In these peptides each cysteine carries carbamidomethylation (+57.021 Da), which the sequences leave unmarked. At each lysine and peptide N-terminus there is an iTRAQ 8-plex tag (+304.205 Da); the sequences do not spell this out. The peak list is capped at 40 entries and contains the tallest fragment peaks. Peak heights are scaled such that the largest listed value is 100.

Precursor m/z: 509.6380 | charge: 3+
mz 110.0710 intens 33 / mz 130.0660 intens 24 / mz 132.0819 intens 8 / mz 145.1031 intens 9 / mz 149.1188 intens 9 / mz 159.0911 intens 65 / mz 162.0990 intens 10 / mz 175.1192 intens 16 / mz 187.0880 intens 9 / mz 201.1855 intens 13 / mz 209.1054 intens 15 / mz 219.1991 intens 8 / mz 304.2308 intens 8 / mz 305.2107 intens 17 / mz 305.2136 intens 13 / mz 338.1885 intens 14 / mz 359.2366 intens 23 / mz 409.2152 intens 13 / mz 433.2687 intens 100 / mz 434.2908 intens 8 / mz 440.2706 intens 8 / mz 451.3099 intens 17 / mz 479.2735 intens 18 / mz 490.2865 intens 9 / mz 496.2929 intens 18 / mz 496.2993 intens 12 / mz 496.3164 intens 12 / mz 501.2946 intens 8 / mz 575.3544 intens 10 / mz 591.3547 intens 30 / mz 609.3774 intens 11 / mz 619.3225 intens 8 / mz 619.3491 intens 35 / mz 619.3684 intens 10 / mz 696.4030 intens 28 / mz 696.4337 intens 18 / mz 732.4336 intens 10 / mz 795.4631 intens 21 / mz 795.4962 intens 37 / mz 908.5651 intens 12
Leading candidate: QWLVSIHAIR
Probability: 99%
PTMs: only the fixed ones
Theoretical neutral mass: 1525.9036 Da
Matched intensity: 61%
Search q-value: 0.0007
Protein: PPM-type phosphatase domain-containing protein (PPM1F, A0ABI8A8B7)
Residues: 154-163
Organism: Felis catus
Observed mass: 1525.892 Da
Residues the ladder does not order: A8-I9
Marked peaks: 110.0710 = imm(H); 159.0911 = imm(W); 175.1192 = y1; 305.2107 = tag ion; 359.2366 = y3; 409.2152 = SIHA internal; 433.2687 = b1; 479.2735 = y4-NH3; 496.2993 = y4; 591.3547 = a2; 609.3774 = y5; 619.3491 = b2; 696.4030 = y6; 732.4336 = b3; 795.4962 = y7; 908.5651 = y8

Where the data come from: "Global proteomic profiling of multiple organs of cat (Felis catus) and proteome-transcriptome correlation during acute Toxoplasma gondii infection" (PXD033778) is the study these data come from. Organism(s): Felis catus. The sample: time: 7 days post-infection. The protein sample was treated with trypsin for digestion. The measurements were made on TripleTOF 5600.